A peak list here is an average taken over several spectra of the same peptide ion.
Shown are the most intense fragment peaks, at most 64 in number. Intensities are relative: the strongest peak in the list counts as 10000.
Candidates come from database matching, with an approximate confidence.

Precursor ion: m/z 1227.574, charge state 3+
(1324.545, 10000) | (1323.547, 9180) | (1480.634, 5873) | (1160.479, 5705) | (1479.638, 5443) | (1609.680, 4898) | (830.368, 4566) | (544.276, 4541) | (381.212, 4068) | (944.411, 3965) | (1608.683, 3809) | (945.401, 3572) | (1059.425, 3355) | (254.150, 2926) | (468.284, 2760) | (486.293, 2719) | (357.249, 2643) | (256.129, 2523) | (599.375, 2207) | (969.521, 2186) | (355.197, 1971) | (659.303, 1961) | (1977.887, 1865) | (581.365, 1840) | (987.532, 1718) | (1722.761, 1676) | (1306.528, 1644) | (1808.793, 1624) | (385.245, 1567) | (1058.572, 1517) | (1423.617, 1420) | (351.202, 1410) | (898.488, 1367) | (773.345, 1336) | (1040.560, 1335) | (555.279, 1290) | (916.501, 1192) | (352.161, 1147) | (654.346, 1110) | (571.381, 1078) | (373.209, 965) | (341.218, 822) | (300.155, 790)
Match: LTGITLSTEAATDTGGTNPASIEGVYTDNGNDYYAK, almost certain
Elemental formula: C157H242N40O62
Bonds covered: 17 of 35
Taxon: Escherichia coli
Order taken from the database: L1-I4, S7-E9, T12-A20, S21-I22, G24-V25, T27-D28, Y34-K36
Ions assigned:
b3-H2O	254.150
internal-PAS	256.129
internal-IEG	300.155
a4	357.249
internal-TGIT	373.209
y3	381.212
b4	385.245
b5-H2O	468.284
b5	486.293
y4	544.276
internal-PASIEG	555.279
a6	571.381
b6-H2O	581.365
b6	599.375
y5	659.303
y6	773.345
y7	830.368
b9-H2O	898.488
b9	916.501
y8	944.411
y8 iso1	945.401
b10-H2O	969.521
b10	987.532
b11-H2O	1040.560
b11	1058.572
y10	1160.479
y11-NH3	1306.528
y11	1323.547
y11 iso1	1324.545
y13	1479.638
y13 iso1	1480.634
y14	1608.683
y14 iso1	1609.680
y16	1808.793

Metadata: Sample species: Escherichia coli. Fragmentation method: HCD.